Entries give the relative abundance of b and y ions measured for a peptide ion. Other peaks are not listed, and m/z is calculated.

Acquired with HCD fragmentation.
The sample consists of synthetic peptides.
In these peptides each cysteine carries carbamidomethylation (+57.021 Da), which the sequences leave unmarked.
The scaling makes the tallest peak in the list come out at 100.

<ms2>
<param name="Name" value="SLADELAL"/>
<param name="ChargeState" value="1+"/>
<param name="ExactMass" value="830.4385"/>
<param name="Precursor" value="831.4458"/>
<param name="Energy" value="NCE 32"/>
<mz>132.10 201.12 203.14 272.16 316.22 387.19 445.27 516.23 629.31 700.35</mz>
<y>2 80 16 40 6 72 3 100 34 16</y>
<ann>"y(1)" "b(2)" "y(2)" "b(3)" "y(3)" "b(4)" "y(4)" "b(5)" "b(6)" "b(7)"</ann>
</ms2>

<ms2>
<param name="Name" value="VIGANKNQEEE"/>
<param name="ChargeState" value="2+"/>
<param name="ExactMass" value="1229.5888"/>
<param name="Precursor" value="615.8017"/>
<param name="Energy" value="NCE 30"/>
<mz>148.06 213.16 270.18 277.10 477.75 542.28 566.27 697.40 776.34 825.46 890.39 954.50 961.42 1018.44 1083.54 1131.53</mz>
<y>18 49 19 7 3 3 9 4 6 8 13 13 6 100 3 4</y>
<ann>"y(1)" "b(2)" "b(3)" "y(2)" "b(9)^2+" "b(10)^2+" "y(10)^2+" "b(7)" "y(6)" "b(8)" "y(7)" "b(9)" "y(8)" "y(9)" "b(10)" "y(10)"</ann>
</ms2>

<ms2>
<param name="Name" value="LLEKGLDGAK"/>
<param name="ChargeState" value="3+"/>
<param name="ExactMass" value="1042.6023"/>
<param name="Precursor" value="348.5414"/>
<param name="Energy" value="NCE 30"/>
<mz>147.11 218.15 227.18 275.17 344.70 390.20 409.22 465.77 503.28 541.33 560.30 688.40 817.44</mz>
<y>44 10 6 52 26 31 7 21 11 3 100 54 17</y>
<ann>"y(1)" "y(2)" "b(2)" "y(3)" "y(7)^2+" "y(4)" "y(8)^2+" "y(9)^2+" "y(5)" "b(5)" "y(6)" "y(7)" "y(8)"</ann>
</ms2>

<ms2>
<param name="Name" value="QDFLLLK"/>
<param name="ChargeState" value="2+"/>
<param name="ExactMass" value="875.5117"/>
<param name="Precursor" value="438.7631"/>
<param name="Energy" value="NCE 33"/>
<mz>147.11 243.69 244.09 260.20 317.22 373.28 391.16 486.36 504.25 633.43 748.46</mz>
<y>100 1 8 81 3 68 8 41 2 25 11</y>
<ann>"y(1)" "y(4)^2+" "b(2)" "y(2)" "y(5)^2+" "y(3)" "b(3)" "y(4)" "b(4)" "y(5)" "y(6)"</ann>
</ms2>

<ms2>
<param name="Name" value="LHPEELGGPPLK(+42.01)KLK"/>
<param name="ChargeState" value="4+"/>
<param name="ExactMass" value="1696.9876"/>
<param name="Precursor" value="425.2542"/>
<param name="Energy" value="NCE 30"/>
<mz>147.11 251.15 260.20 289.20 303.65 308.21 348.20 360.19 384.77 388.29 433.30 461.81 477.25 490.32 546.86 558.40 606.29 671.48 719.37 768.53 865.59 979.63</mz>
<y>15 60 8 8 5 2 2 2 20 7 89 17 16 100 8 9 63 10 2 66 5 2</y>
<ann>"y(1)" "b(2)" "y(2)" "y(7)^3+" "b(5)^2+" "y(8)^3+" "b(3)" "b(6)^2+" "y(6)^2+" "y(3)" "y(7)^2+" "y(8)^2+" "b(4)" "y(9)^2+" "y(10)^2+" "y(4)" "b(5)" "y(5)" "b(6)" "y(6)" "y(7)" "y(9)"</ann>
</ms2>

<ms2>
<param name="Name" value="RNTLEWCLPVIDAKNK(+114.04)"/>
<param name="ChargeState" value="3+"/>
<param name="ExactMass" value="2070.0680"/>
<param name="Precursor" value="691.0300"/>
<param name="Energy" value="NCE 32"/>
<mz>261.16 307.67 375.20 400.71 480.72 485.28 499.79 503.29 537.26 556.33 574.33 585.79 614.33 689.36 800.40 802.44 901.51 960.44 998.56 1073.52 1111.65 1269.64</mz>
<y>15 5 24 12 13 16 31 22 3 4 41 3 74 48 42 70 20 75 100 65 4 9</y>
<ann>"y(1)" "b(5)^2+" "y(2)" "b(6)^2+" "b(7)^2+" "b(4)" "y(8)^2+" "y(3)" "b(8)^2+" "y(9)^2+" "y(4)" "b(9)^2+" "b(5)" "y(5)" "b(6)" "y(6)" "y(7)" "b(7)" "y(8)" "b(8)" "y(9)" "b(10)"</ann>
</ms2>

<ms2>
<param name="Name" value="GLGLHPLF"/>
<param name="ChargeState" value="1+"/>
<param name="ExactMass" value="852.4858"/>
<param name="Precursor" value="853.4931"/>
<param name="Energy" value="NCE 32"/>
<mz>171.11 228.13 279.17 341.22 376.22 478.28 513.28 575.33 683.39 688.41</mz>
<y>1 8 3 3 16 100 11 7 2 9</y>
<ann>"b(2)" "b(3)" "y(2)" "b(4)" "y(3)" "b(5)" "y(4)" "b(6)" "y(6)" "b(7)"</ann>
</ms2>

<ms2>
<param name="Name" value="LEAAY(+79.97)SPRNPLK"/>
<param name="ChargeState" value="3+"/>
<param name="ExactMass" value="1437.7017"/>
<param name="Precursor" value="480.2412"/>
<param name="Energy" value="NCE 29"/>
<mz>147.11 243.13 260.20 314.17 357.25 406.24 471.29 527.76 541.74 563.28 598.79 663.32 724.45 811.48 1054.51 1125.55</mz>
<y>11 23 1 2 6 3 3 12 1 26 100 21 10 10 5 2</y>
<ann>"y(1)" "b(2)" "y(2)" "b(3)" "y(3)" "y(7)^2+" "y(4)" "y(8)^2+" "b(9)^2+" "y(9)^2+" "y(10)^2+" "y(11)^2+" "y(6)" "y(7)" "y(8)" "y(9)"</ann>
</ms2>

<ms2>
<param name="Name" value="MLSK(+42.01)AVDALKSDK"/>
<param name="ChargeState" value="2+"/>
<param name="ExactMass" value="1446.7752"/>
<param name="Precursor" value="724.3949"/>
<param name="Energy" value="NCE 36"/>
<mz>147.11 245.13 262.14 332.16 349.17 477.27 573.31 590.35 602.33 658.87 661.39 776.41 875.48 946.52 1116.63 1203.66</mz>
<y>15 45 14 6 42 37 5 27 21 4 36 54 66 100 27 61</y>
<ann>"y(1)" "b(2)" "y(2)" "b(3)" "y(3)" "y(4)" "b(5)" "y(5)" "y(11)^2+" "y(12)^2+" "y(6)" "y(7)" "y(8)" "y(9)" "y(10)" "y(11)"</ann>
</ms2>

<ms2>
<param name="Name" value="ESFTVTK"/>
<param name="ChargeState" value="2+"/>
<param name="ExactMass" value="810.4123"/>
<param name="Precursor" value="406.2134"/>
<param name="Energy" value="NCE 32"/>
<mz>147.11 217.08 248.16 298.18 347.23 448.28 595.34 682.38</mz>
<y>40 1 100 5 42 62 23 7</y>
<ann>"y(1)" "b(2)" "y(2)" "y(5)^2+" "y(3)" "y(4)" "y(5)" "y(6)"</ann>
</ms2>

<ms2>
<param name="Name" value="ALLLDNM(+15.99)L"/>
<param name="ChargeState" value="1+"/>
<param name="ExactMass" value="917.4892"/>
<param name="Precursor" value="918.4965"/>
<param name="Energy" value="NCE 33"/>
<mz>185.13 279.14 298.21 393.18 411.30 508.21 526.32 621.29 640.37 734.38 787.40</mz>
<y>67 50 100 36 10 15 13 19 11 7 12</y>
<ann>"b(2)" "y(2)" "b(3)" "y(3)" "b(4)" "y(4)" "b(5)" "y(5)" "b(6)" "y(6)" "b(7)"</ann>
</ms2>

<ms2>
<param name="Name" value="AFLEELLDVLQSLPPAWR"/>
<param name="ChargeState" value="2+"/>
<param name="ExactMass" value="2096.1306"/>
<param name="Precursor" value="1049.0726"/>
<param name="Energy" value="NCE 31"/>
<mz>175.12 219.11 332.20 361.20 461.24 529.29 590.28 626.34 703.37 739.42 816.45 826.46 931.48 954.52 1030.55 1067.60 1143.63 1166.67 1281.69 1394.78</mz>
<y>6 5 4 5 3 8 7 100 11 8 6 13 8 13 8 14 2 5 10 6</y>
<ann>"y(1)" "b(2)" "b(3)" "y(2)" "b(4)" "y(4)" "b(5)" "y(5)" "b(6)" "y(6)" "b(7)" "y(7)" "b(8)" "y(8)" "b(9)" "y(9)" "b(10)" "y(10)" "y(11)" "y(12)"</ann>
</ms2>

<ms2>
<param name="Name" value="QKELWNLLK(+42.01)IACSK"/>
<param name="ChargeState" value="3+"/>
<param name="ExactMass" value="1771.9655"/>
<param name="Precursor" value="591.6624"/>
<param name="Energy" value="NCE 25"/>
<mz>147.11 234.14 289.65 374.70 386.20 394.18 400.21 431.25 456.75 465.21 487.79 499.29 513.29 544.81 578.30 598.35 637.85 654.89 685.37 690.41 748.40 799.41 861.49 912.49 974.57 1025.58 1088.61 1195.68</mz>
<y>1 5 5 18 1 16 6 19 28 39 8 11 7 1 69 23 3 4 3 1 100 11 44 16 9 12 1 3</y>
<ann>"y(1)" "y(2)" "y(5)^2+" "y(6)^2+" "b(3)" "y(3)" "b(6)^2+" "y(7)^2+" "b(7)^2+" "y(4)" "y(8)^2+" "b(4)" "b(8)^2+" "y(9)^2+" "y(5)" "b(9)^2+" "y(10)^2+" "b(10)^2+" "b(5)" "b(11)^2+" "y(6)" "b(6)" "y(7)" "b(7)" "y(8)" "b(8)" "y(9)" "b(9)"</ann>
</ms2>